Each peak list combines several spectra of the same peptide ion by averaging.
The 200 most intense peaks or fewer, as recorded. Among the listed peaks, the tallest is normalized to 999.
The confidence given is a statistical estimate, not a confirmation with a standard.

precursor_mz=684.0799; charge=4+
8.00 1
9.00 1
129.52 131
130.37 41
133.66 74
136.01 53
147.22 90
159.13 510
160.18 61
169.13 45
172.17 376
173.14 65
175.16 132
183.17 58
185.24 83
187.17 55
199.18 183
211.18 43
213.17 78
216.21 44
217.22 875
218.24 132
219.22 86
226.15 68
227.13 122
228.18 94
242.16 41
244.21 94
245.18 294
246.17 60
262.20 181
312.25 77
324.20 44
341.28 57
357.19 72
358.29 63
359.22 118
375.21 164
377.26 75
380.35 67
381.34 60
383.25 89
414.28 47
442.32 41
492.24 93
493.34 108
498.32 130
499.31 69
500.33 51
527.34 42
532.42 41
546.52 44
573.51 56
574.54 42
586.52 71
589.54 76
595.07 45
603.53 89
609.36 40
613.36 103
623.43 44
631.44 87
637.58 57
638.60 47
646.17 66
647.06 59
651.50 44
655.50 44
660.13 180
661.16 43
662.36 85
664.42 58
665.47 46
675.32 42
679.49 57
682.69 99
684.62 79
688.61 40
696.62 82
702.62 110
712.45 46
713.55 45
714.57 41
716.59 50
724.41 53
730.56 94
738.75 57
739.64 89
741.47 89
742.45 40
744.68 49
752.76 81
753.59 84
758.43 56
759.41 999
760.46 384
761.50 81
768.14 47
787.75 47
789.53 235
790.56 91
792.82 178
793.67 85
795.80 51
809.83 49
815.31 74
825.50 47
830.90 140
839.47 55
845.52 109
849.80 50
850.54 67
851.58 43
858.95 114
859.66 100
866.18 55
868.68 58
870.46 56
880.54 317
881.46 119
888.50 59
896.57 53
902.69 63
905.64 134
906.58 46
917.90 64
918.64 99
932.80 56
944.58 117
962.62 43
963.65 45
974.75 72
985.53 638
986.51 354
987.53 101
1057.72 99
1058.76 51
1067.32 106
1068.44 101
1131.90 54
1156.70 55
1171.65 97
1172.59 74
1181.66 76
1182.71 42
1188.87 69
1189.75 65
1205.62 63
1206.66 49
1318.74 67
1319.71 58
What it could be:
1) MLLNEGQIHLFEHWPEPGIDDDK | 99%
PTMs: none; Chemical formula: C123H181N31O38S; Calculated monoisotopic mass: 2732.2905 Da; Order not fixed by the main ion series: M1-L2, L3-E5, G6-H13, G18-I19
Peak labels: 147.22 [y1] | 262.20 [y2] | 377.26 [y3] | 492.24 [y4] | 662.36 [y6] | 759.41 [y7] | 888.50 [y8] | 985.53 [y9] | 493.34 [y9(2+)] | 1171.65 [y10] | 1067.32 [y18(2+)] | 245.18 [b2] | 244.21 [y2-H2O] | 359.22 [y3-H2O] | 741.47 [y7-H2O] | 870.46 [y8-H2O] | 227.13 [b2-H2O] | 217.22 [a2] | 792.82 [y13(2+) or y20(3+)] | 159.13 [immonium W] | 760.46 [y7 13C] | 986.51 [y9 13C] | 1172.59 [y10 13C]

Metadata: Sample from Zea mays. The spectra were recorded with HCD fragmentation. Fragment masses are of low resolution, good to about 0.5 m/z.